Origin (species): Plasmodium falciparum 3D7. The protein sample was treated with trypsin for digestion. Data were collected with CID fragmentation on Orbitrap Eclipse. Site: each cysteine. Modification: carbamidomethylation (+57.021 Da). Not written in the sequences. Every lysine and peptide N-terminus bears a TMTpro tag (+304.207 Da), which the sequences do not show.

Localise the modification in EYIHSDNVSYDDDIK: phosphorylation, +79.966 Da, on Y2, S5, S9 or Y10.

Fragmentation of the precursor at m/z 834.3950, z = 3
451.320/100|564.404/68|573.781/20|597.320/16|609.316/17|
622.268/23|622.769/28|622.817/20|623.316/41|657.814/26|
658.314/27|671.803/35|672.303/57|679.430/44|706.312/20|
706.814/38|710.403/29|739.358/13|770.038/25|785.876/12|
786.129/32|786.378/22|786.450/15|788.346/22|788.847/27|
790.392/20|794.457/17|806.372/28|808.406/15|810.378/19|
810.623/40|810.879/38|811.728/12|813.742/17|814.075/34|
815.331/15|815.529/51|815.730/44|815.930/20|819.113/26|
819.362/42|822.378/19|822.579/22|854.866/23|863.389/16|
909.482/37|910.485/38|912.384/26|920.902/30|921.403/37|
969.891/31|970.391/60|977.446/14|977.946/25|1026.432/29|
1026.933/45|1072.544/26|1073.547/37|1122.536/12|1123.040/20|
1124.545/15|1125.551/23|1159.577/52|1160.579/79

Position of the modification: S5. Written out: EYIHS[+79.9663]DNVSYDDDIK. The observation of b2 at 597.320 and b3 at 710.403 is consistent with S5 and inconsistent with Y2. The observation of b7++ at 622.268, b8++ at 671.803 and y7 at 1159.577 is consistent with S5 and inconsistent with S9. Ion(s) b8++ at 671.803, y6 at 1072.544 and y7 at 1159.577: match for S5, no match for Y10.

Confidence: high, 99%
Peak annotations: y1 = 451.32; y2 = 564.40; b2 = 597.32; b7++ = 622.27; b7++ isotope = 622.77; b8-H3PO4++ = 622.82; b8++ = 671.80; b8++ isotope = 672.30; y3 = 679.43; b9-H2O++ = 706.31; b3 = 710.40; y4 = 794.46; y5 = 909.48; y5 isotope = 910.49; y6 = 1072.54; y7 = 1159.58